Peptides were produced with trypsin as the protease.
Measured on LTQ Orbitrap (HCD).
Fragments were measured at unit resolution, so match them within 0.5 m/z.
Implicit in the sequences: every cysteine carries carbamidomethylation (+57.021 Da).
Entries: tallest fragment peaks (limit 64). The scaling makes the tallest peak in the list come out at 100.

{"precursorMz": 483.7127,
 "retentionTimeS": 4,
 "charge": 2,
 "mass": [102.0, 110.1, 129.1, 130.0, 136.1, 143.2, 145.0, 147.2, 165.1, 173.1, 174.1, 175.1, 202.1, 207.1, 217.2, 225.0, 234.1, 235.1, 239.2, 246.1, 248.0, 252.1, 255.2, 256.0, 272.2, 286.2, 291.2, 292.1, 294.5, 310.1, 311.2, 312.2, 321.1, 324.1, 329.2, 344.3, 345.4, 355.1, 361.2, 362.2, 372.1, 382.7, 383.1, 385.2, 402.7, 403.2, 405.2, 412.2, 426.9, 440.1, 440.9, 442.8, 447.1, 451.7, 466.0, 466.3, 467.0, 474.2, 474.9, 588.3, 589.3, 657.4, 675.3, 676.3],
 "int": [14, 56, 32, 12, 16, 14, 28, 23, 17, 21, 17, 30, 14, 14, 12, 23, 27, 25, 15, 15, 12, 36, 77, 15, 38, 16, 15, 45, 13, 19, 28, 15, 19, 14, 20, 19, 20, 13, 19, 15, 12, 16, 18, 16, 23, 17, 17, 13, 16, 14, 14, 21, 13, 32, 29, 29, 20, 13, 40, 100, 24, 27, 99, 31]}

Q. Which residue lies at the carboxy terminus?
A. Lysine, i.e. K.

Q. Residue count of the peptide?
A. It has 9 residues.

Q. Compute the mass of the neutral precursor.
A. 965.411 Da, from (m/z − 1.00728) × 2.

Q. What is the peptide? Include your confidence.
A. SGM[+15.9949]SPEQSK [99%]

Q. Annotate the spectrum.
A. y5 at 588.3; y6 at 675.3; b3 at 292.1; precursor-18^2+ at 474.9; y1-18 at 129.1; y6 iso1 at 676.3; b2 at 145.0; y2 at 234.1; y5 iso1 at 589.3; y1 at 147.2; y3 at 362.2; y2-17 at 217.2